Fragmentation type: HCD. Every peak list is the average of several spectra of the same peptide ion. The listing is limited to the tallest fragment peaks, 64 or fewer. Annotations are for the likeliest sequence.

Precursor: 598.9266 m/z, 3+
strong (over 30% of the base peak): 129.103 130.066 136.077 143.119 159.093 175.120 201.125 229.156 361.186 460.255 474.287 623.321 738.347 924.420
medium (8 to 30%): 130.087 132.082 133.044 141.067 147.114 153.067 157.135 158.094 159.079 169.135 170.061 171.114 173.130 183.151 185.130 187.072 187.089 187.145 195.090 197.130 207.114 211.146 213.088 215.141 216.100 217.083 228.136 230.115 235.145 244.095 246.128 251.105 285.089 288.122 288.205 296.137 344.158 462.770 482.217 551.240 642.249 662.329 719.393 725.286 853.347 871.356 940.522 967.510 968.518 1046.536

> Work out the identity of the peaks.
[(133.04, "imm(C(cam))"), (136.08, "imm(Y)"), (141.07, "int(GT-H2O)"), (143.12, "int(VA-CO)"), (158.09, "y(1)-NH3"), (159.08, "int(GT)"), (159.09, "imm(W)"), (171.11, "int(VA)"), (175.12, "y(1)"), (187.07, "int(AD)"), (195.09, "b(2)"), (230.12, "int(TQ)"), (296.14, "b(3)"), (344.16, "y(3)-NH3"), (361.19, "y(3)"), (460.26, "y(4)"), (482.22, "b(4)"), (623.32, "y(5)"), (642.25, "b(5)"), (725.29, "b(6)-H2O"), (738.35, "y(6)"), (853.35, "b(7)-H2O"), (871.36, "b(7)"), (924.42, "y(7)")]

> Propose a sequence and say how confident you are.
HGTWC(cam)TQWDYVADR 99%

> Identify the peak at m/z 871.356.
The ion observed at m/z 871.356 is b(7). It represents the first 7 residues (HGTWCTQ), charge 1+.